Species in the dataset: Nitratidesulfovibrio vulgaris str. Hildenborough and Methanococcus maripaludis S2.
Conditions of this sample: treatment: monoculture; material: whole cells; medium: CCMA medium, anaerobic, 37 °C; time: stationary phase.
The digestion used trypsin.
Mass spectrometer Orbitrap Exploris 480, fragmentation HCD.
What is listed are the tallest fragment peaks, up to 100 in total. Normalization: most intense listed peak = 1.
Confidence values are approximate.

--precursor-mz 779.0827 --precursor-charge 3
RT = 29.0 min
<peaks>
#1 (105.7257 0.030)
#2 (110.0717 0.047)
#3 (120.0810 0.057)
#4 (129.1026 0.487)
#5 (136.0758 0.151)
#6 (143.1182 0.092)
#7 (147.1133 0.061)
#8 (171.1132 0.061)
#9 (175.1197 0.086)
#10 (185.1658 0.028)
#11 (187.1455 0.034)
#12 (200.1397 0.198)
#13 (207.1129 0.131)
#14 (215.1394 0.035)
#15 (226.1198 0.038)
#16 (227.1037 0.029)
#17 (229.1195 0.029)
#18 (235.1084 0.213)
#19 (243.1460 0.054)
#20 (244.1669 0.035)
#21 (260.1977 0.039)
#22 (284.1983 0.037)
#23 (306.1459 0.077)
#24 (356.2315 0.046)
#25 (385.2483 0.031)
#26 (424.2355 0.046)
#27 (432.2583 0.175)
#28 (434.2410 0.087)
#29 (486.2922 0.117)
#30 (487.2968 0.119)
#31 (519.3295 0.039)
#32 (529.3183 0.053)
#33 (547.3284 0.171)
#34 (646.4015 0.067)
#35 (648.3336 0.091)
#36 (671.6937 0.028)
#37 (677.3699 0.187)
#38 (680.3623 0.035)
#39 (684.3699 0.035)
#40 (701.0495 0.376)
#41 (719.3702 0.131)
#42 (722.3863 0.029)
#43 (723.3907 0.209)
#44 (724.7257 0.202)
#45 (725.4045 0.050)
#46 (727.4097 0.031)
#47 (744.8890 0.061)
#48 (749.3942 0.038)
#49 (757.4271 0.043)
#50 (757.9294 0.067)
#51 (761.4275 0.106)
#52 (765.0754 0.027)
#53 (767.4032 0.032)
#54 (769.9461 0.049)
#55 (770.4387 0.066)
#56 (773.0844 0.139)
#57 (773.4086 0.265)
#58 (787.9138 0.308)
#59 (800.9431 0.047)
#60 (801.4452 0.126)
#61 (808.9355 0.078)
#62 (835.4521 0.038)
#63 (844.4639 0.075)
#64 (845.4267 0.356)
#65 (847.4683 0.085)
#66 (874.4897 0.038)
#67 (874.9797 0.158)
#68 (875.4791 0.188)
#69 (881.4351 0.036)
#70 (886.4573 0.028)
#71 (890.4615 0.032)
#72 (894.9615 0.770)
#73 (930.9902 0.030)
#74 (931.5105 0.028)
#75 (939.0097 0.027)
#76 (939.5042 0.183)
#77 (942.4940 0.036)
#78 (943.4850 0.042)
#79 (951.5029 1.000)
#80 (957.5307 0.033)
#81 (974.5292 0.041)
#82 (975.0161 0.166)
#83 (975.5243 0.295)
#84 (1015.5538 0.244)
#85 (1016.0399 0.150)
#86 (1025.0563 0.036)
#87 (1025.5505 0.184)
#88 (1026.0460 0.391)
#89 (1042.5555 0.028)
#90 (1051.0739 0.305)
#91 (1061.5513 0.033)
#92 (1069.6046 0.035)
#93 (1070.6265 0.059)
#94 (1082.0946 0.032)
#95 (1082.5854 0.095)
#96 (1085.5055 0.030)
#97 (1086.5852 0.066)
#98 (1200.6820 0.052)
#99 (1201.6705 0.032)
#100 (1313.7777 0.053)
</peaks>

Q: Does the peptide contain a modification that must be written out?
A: No modifications to list.

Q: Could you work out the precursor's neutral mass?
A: The calculation (m/z − 1.00728) × 3 returns 2334.226 Da.

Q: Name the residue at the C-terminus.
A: Arginine, written R.

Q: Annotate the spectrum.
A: y1 at 175.12 | y4 at 432.26 | y6 at 648.33 | y7 at 719.37 | y8 at 847.47 | y8++ at 424.24 | y13++ at 723.39 | y14++ at 787.91 | y15++ at 845.43 | y17++ at 951.50 | y18++ at 1015.55 | y18+++ at 677.37 | y19++ at 1051.07 | y19+++ at 701.05 | y20++ at 1086.59 | y20+++ at 724.73 | b2 at 235.11 | b3 at 306.15 | b4 at 434.24 | b5 at 547.33 | b6 at 646.40 | b7 at 761.43 | b8 at 890.46 | b12++ at 680.36 | b13++ at 744.89 | b14++ at 808.94 | b15++ at 844.46 | y17-H2O++ at 942.49 | y19-NH3++ at 1042.56 | b5-H2O at 529.32 | b9-H2O at 943.49 | b15-H2O++ at 835.45 | b16-NH3++ at 886.46 | a2 at 207.11 | a5 at 519.33 | precursor-H2O+++ at 773.08 | precursor-NH3+++ at 773.41 | AV-CO internal at 143.12 | AV internal at 171.11 | AK internal at 200.14 | imm. Y at 136.08

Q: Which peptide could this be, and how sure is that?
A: YAAKLVDEARELEKATDAVSR
Estimated confidence: 0.99